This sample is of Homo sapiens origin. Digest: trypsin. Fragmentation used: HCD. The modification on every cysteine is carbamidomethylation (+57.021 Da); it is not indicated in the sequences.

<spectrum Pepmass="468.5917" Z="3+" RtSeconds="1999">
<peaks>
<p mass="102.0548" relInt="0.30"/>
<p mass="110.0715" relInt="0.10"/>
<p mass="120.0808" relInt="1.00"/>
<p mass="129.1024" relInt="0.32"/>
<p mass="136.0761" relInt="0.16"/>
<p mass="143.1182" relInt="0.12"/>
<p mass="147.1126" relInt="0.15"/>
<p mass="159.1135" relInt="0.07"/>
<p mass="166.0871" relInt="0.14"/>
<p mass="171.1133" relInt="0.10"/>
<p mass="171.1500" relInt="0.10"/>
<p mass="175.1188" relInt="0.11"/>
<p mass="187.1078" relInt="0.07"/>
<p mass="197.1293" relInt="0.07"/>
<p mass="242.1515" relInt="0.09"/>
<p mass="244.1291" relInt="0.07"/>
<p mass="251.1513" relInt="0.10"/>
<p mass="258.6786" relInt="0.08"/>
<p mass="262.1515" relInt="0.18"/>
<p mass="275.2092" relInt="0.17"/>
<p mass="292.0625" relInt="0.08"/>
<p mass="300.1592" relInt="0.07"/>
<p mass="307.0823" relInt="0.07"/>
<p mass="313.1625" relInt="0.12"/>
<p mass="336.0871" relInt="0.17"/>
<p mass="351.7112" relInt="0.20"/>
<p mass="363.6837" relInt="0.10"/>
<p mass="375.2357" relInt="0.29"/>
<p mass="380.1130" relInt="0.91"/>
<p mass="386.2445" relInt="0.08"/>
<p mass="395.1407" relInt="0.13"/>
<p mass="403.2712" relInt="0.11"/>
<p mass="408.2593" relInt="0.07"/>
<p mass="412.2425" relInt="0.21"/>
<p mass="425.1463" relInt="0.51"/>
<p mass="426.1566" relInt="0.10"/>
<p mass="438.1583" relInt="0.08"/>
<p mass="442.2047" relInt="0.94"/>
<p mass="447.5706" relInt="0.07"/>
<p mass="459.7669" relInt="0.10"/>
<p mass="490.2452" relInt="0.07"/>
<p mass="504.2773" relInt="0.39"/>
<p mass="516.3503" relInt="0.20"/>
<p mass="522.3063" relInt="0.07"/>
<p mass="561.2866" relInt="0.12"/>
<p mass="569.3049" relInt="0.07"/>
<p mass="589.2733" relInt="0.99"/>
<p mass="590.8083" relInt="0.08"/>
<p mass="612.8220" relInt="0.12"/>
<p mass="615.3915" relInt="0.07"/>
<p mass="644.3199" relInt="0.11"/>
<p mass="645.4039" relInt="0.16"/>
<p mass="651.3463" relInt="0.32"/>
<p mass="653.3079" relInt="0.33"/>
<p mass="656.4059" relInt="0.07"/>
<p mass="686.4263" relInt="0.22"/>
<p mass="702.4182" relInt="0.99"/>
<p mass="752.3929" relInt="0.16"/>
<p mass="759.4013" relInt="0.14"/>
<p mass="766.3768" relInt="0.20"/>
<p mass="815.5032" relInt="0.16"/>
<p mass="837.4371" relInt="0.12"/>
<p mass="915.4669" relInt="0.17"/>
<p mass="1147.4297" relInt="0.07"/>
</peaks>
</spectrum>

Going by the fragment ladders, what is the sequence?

The 3+ precursor at m/z 468.5917 corresponds to a neutral mass of 1402.753 Da.

y ladder, read from the C-terminal end, beginning with water plus a proton (19.018):
y1 147.1126: +128.0948 = K
y2 275.2092: +128.0966 = K
y3 403.2712: +128.0620 = Q
y4 516.3503: +113.0791 = L/I
y5 645.4039: +129.0536 = E
y6 702.4182: +57.0143 = G
y7 815.5032: +113.0850 = L/I
Taking the last y ion from MH+ leaves 588.26 = residues not identified by this step

b series | from N-terminus | start H+ (1.007):
b ion 313.1625: +312.1552 = residues not identified by this step
b ion 442.2047: +129.0422 = E
b ion 589.2733: +147.0686 = F

Combined: <gap 312.1552>EFLGELQKK. These steps give only the mass of each gap. L is written for L/I.

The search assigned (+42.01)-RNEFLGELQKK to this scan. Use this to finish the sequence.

312.1552: (+42.01)-RN, 312.155 by calculation
Peptide mass: 1402.757 Da (calculated).

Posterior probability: 0.99
Peak labels: E immonium (102.0548); F immonium (120.0808); y1-H2O (129.1024); int LG-CO (143.1182); y1 (147.1126); int LG (171.1133); int LQ (242.1515); y4^2 (258.6786); y2 (275.2092); b2 (313.1625); y6^2 (351.7112); y3-NH3 (386.2445); y3 (403.2712); y7^2 (408.2593); b3 (442.2047); y4 (516.3503); b4 (589.2733); y5 (645.4039); y6 (702.4182); y7 (815.5032)